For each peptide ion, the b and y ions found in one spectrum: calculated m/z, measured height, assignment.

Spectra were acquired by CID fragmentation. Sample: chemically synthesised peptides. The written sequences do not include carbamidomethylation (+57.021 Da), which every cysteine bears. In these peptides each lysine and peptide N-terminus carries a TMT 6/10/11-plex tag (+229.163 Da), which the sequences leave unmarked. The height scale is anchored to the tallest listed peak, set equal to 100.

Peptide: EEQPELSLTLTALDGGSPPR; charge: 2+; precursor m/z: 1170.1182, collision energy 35
359.213	7	b1
369.224	5	y3
456.257	3	y4
488.255	26	b2
513.278	2	y5
570.299	100	y6
616.314	50	b3
685.326	8	y7
713.367	4	b4
798.410	8	y8
813.938	1	y16++
842.409	31	b5
862.465	1	y17++
869.448	14	y9
926.494	2	y18++
955.493	27	b6
970.495	21	y10
991.015	2	y19++
1042.525	17	b7
1083.579	17	y11
1155.609	6	b8
1184.627	18	y12
1256.657	11	b9
1297.711	16	y13
1369.741	8	b10
1384.743	32	y14
1470.789	8	b11
1497.827	20	y15
1541.826	4	b12
1626.870	4	y16
1654.910	5	b13
1723.922	62	y17
1769.937	48	b14
1826.958	1	b15
1851.981	9	y18
1883.980	2	b16
1971.012	5	b17
1981.024	8	y19

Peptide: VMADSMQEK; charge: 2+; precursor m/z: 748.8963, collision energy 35
329.239	24	b1
376.276	32	y1
460.279	24	b2
505.318	13	y2
531.316	13	b3
633.377	14	y3
646.343	99	b4
733.375	14	b5
764.417	9	y4
851.449	100	y5
864.416	8	b6
966.476	22	y6
992.474	11	b7
1037.513	32	y7
1121.517	27	b8
1168.554	54	y8

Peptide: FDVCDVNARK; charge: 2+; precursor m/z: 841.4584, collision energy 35
376.276	38	y1
377.239	16	b1
408.766	5	y5++
466.280	2	y6++
492.266	71	b2
532.377	7	y2
546.295	3	y7++
591.334	13	b3
595.829	71	y8++
603.414	10	y3
653.824	21	b9++
717.457	10	y4
751.365	8	b4
816.525	100	y5
866.392	100	b5
931.552	10	y6
965.460	8	b6
1079.503	3	b7
1091.583	16	y7
1150.540	7	b8
1190.651	49	y8
1305.678	26	y9
1306.641	28	b9